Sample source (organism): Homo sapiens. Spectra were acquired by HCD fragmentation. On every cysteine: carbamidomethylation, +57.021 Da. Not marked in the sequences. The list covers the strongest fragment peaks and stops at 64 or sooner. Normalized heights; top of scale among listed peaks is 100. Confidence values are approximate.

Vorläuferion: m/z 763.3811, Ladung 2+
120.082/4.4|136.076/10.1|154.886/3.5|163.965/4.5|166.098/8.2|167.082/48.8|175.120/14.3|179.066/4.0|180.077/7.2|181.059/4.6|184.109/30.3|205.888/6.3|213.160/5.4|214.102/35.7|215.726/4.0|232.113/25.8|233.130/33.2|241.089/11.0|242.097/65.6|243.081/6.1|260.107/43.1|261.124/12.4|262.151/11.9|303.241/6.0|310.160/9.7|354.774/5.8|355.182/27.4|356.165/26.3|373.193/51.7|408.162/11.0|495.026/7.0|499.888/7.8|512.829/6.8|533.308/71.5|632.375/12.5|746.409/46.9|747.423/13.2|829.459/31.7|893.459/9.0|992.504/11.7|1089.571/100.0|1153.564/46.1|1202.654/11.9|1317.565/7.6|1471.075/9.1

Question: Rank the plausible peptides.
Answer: QMLPYM[+15.9949]NVGTLSR, confident

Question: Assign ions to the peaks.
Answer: imm(Y) 136.076, y(1) 175.120, a(2) 232.113, internal-PY-CO 233.130, b(2)-H2O 242.097, b(2)-NH3 243.081, b(2) 260.107, internal-PY 261.124, y(2) 262.151, b(3)-H2O 355.182, b(3)-NH3 356.165, b(3) 373.193, internal-PYM[+15.9949] 408.162, y(5) 533.308, y(6) 632.375, y(7) 746.409, y(8)-CH4SO 829.459, y(8) 893.459, y(10)-CH4SO 1089.571, y(10) 1153.564, y(11)-CH4SO 1202.654

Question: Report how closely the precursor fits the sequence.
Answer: Referenced to the computed m/z of 763.3787, the error is +3.1 ppm.

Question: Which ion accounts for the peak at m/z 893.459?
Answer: For m/z 893.459, the assignment is y(8): the last 8 residues (MNVGTLSR), charge 1+.

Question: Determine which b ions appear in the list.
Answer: b2 and b3.

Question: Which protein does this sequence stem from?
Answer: Homeobox protein goosecoid (GSC, P56915), residues 134 to 146.